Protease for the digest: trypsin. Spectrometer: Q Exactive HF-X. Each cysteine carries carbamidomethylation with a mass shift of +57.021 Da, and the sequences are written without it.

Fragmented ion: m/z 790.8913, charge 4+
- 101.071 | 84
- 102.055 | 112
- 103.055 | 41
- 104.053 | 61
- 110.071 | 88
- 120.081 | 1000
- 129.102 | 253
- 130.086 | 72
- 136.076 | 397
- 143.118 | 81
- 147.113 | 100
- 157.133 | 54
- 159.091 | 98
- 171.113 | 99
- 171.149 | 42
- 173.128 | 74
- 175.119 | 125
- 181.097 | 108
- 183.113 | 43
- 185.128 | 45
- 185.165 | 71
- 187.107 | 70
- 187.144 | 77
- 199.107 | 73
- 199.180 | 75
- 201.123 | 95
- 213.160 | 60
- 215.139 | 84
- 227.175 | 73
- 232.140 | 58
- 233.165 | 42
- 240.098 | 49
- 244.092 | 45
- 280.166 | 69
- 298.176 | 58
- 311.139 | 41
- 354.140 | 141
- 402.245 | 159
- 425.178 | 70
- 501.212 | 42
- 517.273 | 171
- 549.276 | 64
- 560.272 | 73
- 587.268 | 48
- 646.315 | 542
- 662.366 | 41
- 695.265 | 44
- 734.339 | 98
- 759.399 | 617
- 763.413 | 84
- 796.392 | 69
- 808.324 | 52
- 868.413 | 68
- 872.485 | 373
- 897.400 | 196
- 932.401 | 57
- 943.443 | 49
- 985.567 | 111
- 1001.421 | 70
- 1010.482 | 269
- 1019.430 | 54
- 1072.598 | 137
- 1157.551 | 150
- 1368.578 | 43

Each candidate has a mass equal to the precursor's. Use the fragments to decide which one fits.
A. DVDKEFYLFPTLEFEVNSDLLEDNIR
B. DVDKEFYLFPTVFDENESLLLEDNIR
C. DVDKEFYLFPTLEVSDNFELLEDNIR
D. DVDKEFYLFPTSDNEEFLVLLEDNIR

B, DVDKEFYLFPTVFDENESLLLEDNIR. Count the b and y ions that match: 11 for A, 13 for B, 11 for C and 11 for D.

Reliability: 99%
Peak identities: F immonium at 120.081, y6 at 759.399, y5 at 646.315, Y immonium at 136.076, y7 at 872.485, b8 at 1010.482, b7 at 897.400, y4 at 517.273, y3 at 402.245, b9 at 1157.551, y9 at 1072.598, y1 at 175.119, E immonium at 102.055, y8 at 985.567, internal-PT-H2O at 181.097, internal-PT-CO at 171.113, b6 at 734.339, internal-TV at 201.123, internal-LL-CO at 199.180, internal-TV-CO at 173.128, internal-PTVFD at 560.272, internal-LL at 227.175, internal-PT at 199.107, a2 at 187.107, internal-PTV-H2O at 280.166, internal-PTV at 298.176, b5 at 587.268, internal-EN at 244.092, internal-TV-H2O at 183.113, internal-FY at 311.139